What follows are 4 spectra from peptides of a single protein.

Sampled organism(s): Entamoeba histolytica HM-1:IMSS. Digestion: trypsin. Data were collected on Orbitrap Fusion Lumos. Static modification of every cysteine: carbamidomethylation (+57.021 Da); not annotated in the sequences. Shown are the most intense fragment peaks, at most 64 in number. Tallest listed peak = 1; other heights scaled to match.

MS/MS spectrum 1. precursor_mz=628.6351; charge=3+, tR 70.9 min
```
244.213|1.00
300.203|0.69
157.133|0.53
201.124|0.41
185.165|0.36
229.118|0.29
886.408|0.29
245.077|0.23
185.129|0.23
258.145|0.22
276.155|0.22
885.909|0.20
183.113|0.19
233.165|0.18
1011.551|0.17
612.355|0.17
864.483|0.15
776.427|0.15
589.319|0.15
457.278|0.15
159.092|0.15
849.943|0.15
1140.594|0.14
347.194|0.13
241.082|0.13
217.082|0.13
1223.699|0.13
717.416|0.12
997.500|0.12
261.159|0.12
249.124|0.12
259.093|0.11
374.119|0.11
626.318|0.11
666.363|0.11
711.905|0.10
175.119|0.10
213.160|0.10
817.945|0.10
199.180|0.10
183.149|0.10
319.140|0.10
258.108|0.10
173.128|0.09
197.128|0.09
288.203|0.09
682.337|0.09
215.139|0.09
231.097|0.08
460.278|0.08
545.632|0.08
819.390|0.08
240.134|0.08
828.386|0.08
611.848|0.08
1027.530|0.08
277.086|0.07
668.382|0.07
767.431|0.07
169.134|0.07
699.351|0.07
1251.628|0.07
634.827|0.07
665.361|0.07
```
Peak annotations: 276.155 -> y2 +EK, 347.194 -> y3 +A, 460.278 -> y4 +L, 589.319 -> y5 +E, 717.416 -> y6 +K, 864.483 -> y7 +F, 1011.551 -> y8 +F, 1140.594 -> y9 +E, 634.827 -> y10(2+) +Q, 699.351 -> y11(2+) +E, 828.386 -> y13(2+) +EE, 885.909 -> y14(2+) +D, 229.118 -> b2 +ID, 258.145 -> y2-H2O, 1251.628 -> y10-NH3, 626.318 -> y10-NH3(2+), 819.390 -> y13-H2O(2+), 201.124 -> a2, 374.119 -> internal DEE, 886.408 -> y14(2+)+i
Match: IDEEEQEFFKELAEK - 99%

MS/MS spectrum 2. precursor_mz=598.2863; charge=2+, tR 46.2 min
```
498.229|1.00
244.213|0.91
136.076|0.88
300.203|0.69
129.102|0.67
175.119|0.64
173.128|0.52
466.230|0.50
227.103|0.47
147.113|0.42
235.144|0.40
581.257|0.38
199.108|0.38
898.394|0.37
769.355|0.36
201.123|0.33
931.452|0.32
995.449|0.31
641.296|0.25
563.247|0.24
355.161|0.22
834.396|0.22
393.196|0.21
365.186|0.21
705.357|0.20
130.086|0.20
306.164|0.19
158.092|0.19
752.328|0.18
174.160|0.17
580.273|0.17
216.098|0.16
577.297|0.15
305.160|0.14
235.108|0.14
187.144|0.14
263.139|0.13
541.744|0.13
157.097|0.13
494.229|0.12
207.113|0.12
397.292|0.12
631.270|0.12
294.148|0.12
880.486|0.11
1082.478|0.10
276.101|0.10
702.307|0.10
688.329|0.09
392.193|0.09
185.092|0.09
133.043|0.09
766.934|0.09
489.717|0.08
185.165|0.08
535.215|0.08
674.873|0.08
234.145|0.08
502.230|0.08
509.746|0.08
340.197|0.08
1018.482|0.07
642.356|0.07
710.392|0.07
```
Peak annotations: 147.113 -> y1 +K, 294.148 -> y2 +M[Oxidation], 365.186 -> y3 +A, 494.229 -> y4 +E, 641.296 -> y5 +F, 769.355 -> y6 +Q, 898.394 -> y7 +E, 995.449 -> y8 +P, 498.229 -> y8(2+), 1082.478 -> y9 +S, 541.744 -> y9(2+), 201.123 -> b2 +IS, 129.102 -> y1-H2O, 130.086 -> y1-NH3, 577.297 -> y5-CH4SO, 705.357 -> y6-CH4SO, 752.328 -> y6-NH3, 834.396 -> y7-CH4SO, 931.452 -> y8-CH4SO, 466.230 -> y8-CH4SO(2+), 489.717 -> y8-NH3(2+), 1018.482 -> y9-CH4SO, 509.746 -> y9-CH4SO(2+), 173.128 -> a2, 355.161 -> internal PEQ, 502.230 -> internal PEQF, 631.270 -> internal PEQFE, 702.307 -> internal PEQFEA
Match: ISPEQFEAM[Oxidation]K - 99%

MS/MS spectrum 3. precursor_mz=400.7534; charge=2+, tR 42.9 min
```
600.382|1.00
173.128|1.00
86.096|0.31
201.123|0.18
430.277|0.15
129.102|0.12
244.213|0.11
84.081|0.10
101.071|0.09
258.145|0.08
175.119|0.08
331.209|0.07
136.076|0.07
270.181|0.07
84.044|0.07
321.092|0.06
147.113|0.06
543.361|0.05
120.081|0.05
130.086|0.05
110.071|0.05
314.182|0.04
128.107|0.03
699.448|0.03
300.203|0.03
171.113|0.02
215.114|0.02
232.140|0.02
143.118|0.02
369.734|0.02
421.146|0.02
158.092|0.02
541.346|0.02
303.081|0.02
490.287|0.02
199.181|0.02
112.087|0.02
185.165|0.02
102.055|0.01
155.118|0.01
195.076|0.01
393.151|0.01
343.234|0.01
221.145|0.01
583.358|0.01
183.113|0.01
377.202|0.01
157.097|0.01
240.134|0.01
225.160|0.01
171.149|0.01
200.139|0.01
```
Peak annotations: 175.119 -> y1 +R, 232.140 -> y2 +G, 331.209 -> y3 +V, 430.277 -> y4 +V, 543.361 -> y5 +L, 600.382 -> y6 +G, 699.448 -> y7 +V, 201.123 -> b2 +TV, 258.145 -> b3 +G, 158.092 -> y1-NH3, 215.114 -> y2-NH3, 314.182 -> y3-NH3, 583.358 -> y6-NH3, 183.113 -> b2-H2O, 240.134 -> b3-H2O, 173.128 -> a2, 129.102 -> internal VG-CO, 143.118 -> internal GL-CO, 157.097 -> internal VG, 171.113 -> internal GL, 270.181 -> internal VGL, 86.096 -> Imm-L/I, 112.087 -> Imm-R-NH3
Match: TVGLVVGR - 99%

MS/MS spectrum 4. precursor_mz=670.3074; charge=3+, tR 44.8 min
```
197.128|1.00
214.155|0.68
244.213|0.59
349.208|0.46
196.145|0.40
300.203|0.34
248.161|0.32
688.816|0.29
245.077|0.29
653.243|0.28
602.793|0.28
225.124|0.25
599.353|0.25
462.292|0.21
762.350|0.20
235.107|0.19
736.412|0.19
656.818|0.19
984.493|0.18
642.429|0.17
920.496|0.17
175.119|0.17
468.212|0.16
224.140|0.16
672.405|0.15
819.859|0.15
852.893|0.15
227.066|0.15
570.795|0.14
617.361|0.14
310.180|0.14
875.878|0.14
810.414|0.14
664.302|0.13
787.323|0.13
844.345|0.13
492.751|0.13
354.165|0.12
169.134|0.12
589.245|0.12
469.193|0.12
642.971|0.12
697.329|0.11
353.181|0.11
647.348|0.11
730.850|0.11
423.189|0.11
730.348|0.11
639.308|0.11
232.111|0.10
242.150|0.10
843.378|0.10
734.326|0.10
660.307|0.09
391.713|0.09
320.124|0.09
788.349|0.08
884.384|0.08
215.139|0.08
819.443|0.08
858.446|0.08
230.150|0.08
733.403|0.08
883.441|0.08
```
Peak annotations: 248.161 -> y2 +TK, 349.208 -> y3 +T, 462.292 -> y4 +I, 599.353 -> y5 +H, 736.412 -> y6 +H, 883.441 -> y7 +M[Oxidation], 984.493 -> y8 +T, 492.751 -> y8(2+), 602.793 -> y10(2+) +GY, 660.307 -> y11(2+) +D, 688.816 -> y12(2+) +G, 762.350 -> y13(2+) +F, 819.859 -> y14(2+) +D, 884.384 -> y15(2+) +E, 242.150 -> b2 +QI, 230.150 -> y2-H2O, 819.443 -> y7-CH4SO, 920.496 -> y8-CH4SO, 570.795 -> y10-CH4SO(2+), 656.818 -> y12-CH4SO(2+), 730.348 -> y13-CH4SO(2+), 875.878 -> y15-NH3(2+), 224.140 -> b2-H2O, 225.124 -> b2-NH3, 353.181 -> b3-H2O, 354.165 -> b3-NH3, 468.212 -> b4-H2O, 469.193 -> b4-NH3, 787.323 -> b7-H2O, 844.345 -> b8-H2O, 214.155 -> a2, 664.302 -> precursor-H2O(3+), 197.128 -> internal IT-H2O, 215.139 -> internal IT, 227.066 -> internal ED-H2O, 245.077 -> internal ED, 320.124 -> internal DFG, 730.850 -> y13-CH4SO(2+)+i
Match: QIEDFGDGYTM[Oxidation]HHITTK - 99%

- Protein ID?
  Uncharacterized protein (EHI_173480, C4M6I7).

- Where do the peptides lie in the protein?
  ISPEQFEAMK (6-15), IDEEEQEFFKELAEK (18-32), QIEDFGDGYTMHHITTK (94-110), TVGLVVGR (111-118).

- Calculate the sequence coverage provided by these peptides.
  Coverage: 50 of 240 residues, 21%.